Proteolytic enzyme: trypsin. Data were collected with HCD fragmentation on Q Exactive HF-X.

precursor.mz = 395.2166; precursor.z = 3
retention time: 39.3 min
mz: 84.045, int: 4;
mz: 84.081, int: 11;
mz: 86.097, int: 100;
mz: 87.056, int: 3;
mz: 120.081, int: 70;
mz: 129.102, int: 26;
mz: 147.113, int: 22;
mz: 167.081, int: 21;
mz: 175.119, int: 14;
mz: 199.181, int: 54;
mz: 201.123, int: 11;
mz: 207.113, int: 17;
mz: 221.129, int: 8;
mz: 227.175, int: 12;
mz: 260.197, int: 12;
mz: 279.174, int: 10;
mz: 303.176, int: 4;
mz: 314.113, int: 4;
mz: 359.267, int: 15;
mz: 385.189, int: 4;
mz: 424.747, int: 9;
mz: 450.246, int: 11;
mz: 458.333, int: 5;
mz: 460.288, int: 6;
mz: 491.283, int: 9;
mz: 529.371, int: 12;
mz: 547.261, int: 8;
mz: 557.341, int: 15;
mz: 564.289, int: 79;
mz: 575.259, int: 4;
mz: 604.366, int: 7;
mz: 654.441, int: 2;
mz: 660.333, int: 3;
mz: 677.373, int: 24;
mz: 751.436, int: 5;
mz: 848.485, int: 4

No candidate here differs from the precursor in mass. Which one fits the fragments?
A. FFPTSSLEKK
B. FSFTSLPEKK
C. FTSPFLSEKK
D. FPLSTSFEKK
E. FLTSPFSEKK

(C)
Totals of matched b and y ions: 2 for A, 1 for B, 6 for C, 1 for D and 2 for E.

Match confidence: 99%
Annotation: 84.045: Imm-E-H2O, 84.081: Imm-K-NH3, 86.097: Imm-L/I, 120.081: Imm-F, 129.102: y1-H2O, 147.113: y1, 221.129: a2, 424.747: y7²⁺, 491.283: y4, 604.366: y5, 751.436: y6, 848.485: y7